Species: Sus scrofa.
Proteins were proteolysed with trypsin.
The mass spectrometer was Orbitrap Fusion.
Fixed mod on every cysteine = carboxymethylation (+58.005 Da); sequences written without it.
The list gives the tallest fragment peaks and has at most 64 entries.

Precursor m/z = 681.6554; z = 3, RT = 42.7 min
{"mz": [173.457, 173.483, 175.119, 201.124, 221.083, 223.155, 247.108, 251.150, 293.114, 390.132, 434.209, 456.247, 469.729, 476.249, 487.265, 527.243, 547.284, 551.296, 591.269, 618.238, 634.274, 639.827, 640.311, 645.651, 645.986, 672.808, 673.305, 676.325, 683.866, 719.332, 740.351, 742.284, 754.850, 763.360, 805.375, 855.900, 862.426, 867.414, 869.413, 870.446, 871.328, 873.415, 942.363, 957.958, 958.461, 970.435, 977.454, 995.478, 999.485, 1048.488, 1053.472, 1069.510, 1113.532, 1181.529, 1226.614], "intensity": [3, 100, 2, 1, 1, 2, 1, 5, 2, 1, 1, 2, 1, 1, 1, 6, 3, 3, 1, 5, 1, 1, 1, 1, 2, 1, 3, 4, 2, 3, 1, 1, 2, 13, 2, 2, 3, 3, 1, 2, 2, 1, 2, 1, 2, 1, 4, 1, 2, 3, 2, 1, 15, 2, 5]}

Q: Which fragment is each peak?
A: 175.119 y1 +R, 476.249 y4 +ETA, 547.284 y5 +A, 676.325 y6 +E, 763.360 y7 +S, 862.426 y8 +V, 977.454 y9 +D, 1048.488 y10 +A, 957.958 y19(2+), 867.414 b10, 434.209 b10(2+), 995.478 b11 +Q, 1181.529 b13 +AD, 591.269 b13(2+), 958.461 y19(2+) iso1

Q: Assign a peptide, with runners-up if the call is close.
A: GAPSGAHAAFQADVSEAETAR, probability 0.99

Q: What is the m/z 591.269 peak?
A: It is b13(2+) at m/z 591.269: the first 13 residues (GAPSGAHAAFQAD), charge 2+.